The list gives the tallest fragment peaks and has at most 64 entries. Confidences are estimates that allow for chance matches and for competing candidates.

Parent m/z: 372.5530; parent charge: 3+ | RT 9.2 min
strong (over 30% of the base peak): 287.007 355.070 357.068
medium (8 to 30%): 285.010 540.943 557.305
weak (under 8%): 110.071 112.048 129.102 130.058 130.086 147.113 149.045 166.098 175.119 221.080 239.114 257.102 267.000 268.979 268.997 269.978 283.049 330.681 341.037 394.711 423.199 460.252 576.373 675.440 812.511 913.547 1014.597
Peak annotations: 147.113 (y1 +K) | 576.373 (y5) | 675.440 (y6 +V) | 913.547 (y8 +TH) | 1014.597 (y9 +T) | 129.102 (y1-H2O) | 130.086 (y1-NH3) | 423.199 (b4-H2O) | 110.071 (H immonium)
Ranking:
1. TTTHVTKTVK - 90%
Modified residues: none; Error: +2.3 ppm; Explained intensity: 7%; Source protein: Band 4.1-like protein 1 (EPB41L1, Q9H4G0); Residues: 807-816; Protein's organism: Homo sapiens; Neutral mass: 1114.637 Da; Order taken from the database: T3-H4, T6-V9

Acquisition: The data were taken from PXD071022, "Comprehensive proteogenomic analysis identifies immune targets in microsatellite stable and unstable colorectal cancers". The sample comes from Homo sapiens. The peptides under study were measured in the absence of a protease digestion step. The data come from Orbitrap Ascend.